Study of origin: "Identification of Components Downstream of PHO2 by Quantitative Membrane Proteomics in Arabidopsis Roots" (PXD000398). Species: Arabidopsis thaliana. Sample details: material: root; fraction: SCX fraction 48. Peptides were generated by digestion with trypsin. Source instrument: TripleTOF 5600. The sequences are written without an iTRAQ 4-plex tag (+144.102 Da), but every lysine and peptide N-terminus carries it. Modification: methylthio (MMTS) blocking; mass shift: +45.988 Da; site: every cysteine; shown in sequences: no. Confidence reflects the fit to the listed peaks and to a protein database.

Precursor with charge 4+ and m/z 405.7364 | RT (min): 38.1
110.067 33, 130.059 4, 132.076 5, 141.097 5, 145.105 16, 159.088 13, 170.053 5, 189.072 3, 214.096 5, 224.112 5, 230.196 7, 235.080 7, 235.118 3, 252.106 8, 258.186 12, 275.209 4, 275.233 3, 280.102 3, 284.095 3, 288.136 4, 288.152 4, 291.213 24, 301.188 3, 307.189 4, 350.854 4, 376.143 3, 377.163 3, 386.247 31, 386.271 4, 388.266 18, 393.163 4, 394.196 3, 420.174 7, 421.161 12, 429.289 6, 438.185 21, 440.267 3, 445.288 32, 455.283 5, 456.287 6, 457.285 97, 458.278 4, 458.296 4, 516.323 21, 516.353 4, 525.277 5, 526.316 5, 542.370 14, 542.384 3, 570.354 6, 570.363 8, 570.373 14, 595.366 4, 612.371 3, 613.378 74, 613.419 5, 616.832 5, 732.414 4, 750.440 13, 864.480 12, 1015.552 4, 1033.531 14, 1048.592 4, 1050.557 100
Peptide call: LQAIWNHPAGPK, 85%; else LQALWNHPAGPK, 10%
PTMs: only the fixed ones; Intensity explained: 69%; Bond coverage: 10 of 11; Order taken from the database: L1-Q2
Fragment matches (first sequence): 159.09 = immonium W, 224.11 = internal-NH-CO, 230.20 = a1, 235.12 = internal-HP, 252.11 = internal-NH, 291.21 = y1, 307.19 = y5^2+, 350.85 = y8^3+, 386.25 = b2, 388.27 = y2, 429.29 = a3, 438.19 = internal-WNH, 440.27 = b3-NH3, 445.29 = y3, 457.29 = b3, 516.32 = y4, 570.37 = b4, 613.38 = y5, 616.83 = b10^2+, 750.44 = y6, 864.48 = y7, 1033.53 = y8-NH3, 1050.56 = y8